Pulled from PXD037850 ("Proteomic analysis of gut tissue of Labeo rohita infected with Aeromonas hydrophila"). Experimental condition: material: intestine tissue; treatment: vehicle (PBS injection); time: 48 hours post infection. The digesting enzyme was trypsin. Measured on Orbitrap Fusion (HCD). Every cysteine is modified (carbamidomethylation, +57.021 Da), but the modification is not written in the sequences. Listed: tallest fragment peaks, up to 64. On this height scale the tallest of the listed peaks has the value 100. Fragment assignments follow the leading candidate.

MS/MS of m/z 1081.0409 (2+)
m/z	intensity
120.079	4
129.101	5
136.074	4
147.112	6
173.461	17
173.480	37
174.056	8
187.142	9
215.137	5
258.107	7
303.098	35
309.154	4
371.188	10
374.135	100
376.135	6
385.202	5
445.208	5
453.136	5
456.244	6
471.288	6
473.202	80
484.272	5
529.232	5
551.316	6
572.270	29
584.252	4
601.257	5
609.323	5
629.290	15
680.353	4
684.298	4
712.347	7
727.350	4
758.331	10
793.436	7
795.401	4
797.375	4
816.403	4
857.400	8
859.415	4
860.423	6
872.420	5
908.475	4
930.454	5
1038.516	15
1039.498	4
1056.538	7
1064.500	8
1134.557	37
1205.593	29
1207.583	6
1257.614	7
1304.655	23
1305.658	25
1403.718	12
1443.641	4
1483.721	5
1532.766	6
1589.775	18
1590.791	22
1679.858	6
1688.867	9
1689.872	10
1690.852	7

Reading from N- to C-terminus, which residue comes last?
Lysine, written K.

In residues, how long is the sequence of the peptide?
Peptide length = 19 residues.

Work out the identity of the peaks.
120.079	Imm-F
129.101	y1-H2O+
147.112	y1+
174.056	b1+
303.098	b2+
374.135	b3+
385.202	internal-VVGE
445.208	a4+
473.202	b4+
551.316	y4+
572.270	b5+
584.252	internal-PEDLE
629.290	b6+
680.353	y5+
712.347	internal-PEDLEK
758.331	b7+
793.436	y6+
795.401	y14++
857.400	b8+
908.475	y7+
1134.557	y9+
1205.593	y10+
1304.655	y11+
1305.658	y11+ M+1
1403.718	y12+
1532.766	y13+
1589.775	y14+
1590.791	y14+ M+1
1688.867	y15+
1689.872	y15+ M+1

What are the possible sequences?
[+42.0106]-MEAVVGEVVAPEDLEKFEK
How sure: high, 99%

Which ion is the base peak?
Peak at m/z 374.135, assigned b3+: the first 3 residues (MEA), charge 1+.

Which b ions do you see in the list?
b1, b2, b3, b4, b5, b6, b7 and b8.

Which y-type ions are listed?
y1, y4, y5, y6, y7, y9, y10, y11, y12, y13, y14 and y15.

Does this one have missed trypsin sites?
Number missed: 1, directly after K16.